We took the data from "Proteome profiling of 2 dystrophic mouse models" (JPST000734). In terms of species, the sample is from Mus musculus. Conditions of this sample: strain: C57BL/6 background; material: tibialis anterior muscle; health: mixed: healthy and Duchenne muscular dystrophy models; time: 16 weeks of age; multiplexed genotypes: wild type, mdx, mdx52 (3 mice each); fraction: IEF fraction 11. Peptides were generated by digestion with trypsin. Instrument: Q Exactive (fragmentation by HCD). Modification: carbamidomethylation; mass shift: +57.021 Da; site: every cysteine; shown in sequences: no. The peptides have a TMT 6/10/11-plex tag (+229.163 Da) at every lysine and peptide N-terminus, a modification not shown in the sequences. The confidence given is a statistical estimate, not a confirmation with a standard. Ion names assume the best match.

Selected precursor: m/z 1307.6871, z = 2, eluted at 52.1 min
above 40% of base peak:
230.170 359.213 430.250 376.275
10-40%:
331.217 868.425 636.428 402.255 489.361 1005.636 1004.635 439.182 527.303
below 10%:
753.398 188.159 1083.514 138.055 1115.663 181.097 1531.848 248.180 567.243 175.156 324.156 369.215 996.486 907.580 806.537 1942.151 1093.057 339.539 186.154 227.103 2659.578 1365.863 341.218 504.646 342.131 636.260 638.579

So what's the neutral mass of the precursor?
The m/z less the proton mass (1.00728), all multiplied by 2, is 2613.360 Da.

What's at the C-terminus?
Lysine, K.

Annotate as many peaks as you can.
y1: 376.275
y2: 489.361
y3: 636.428
y5: 806.537
y6: 907.580
y7: 1004.635
y12: 1531.848
y18++: 1093.057
b1: 359.213
b2: 430.250
b3: 527.303
b5: 753.398
b6: 868.425
b7: 996.486
b8: 1083.514
y8-H2O: 1115.663
a1: 331.217
a2: 402.255
internal PE: 227.103
internal PPE: 324.156
internal PED: 342.131
internal PTGI: 369.215
internal PPED: 439.182
internal PPEDQ: 567.243
whole tag: 230.170
y7 isotope: 1005.636

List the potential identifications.
EAPPEDQSPTAEEPTGIFLK (prob. 99%)

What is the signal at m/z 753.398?
That's b5 at m/z 753.398, in other words the first 5 residues (EAPPE), charge 1+.

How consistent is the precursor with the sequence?
The expected m/z is 1307.6863, making the error +0.6 ppm.